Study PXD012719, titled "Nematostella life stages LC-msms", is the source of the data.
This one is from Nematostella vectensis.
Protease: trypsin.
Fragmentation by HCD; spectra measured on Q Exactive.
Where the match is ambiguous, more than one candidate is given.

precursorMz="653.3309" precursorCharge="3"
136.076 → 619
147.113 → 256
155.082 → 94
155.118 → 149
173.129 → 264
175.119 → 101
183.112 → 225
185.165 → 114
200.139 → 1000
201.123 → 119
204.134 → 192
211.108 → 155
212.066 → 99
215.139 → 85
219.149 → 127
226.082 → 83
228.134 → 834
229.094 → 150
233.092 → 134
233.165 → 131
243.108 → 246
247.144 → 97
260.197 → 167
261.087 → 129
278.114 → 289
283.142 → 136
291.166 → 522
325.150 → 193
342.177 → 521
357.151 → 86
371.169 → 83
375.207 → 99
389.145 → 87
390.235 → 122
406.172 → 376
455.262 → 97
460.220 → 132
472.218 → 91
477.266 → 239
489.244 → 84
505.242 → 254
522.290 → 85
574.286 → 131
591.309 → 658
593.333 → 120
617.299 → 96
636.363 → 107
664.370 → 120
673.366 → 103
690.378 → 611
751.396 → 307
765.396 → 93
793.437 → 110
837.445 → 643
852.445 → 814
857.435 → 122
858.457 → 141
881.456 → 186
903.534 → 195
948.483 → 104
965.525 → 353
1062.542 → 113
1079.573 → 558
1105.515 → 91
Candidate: YNQVFINNQFVNSVSGK
Conf.: 99%
Mods: none
Precursor mass error: +0.8 ppm
Intensity explained: 41%
Taxon: Nematostella vectensis
Observed mass: 1956.971 Da
Ions assigned: [(147.113, "y1 +K"), (204.134, "y2 +G"), (291.166, "y3 +S"), (390.235, "y4 +V"), (477.266, "y5 +S"), (591.309, "y6 +N"), (690.378, "y7 +V"), (837.445, "y8 +F"), (278.114, "b2 +YN"), (406.172, "b3 +Q"), (505.242, "b4 +V"), (765.396, "b6 +FI"), (574.286, "y6-NH3"), (948.483, "y9-NH3"), (261.087, "b2-NH3"), (389.145, "b3-NH3"), (342.177, "int NQV"), (357.151, "int NNQ"), (489.244, "int NQVF"), (136.076, "immonium Y")]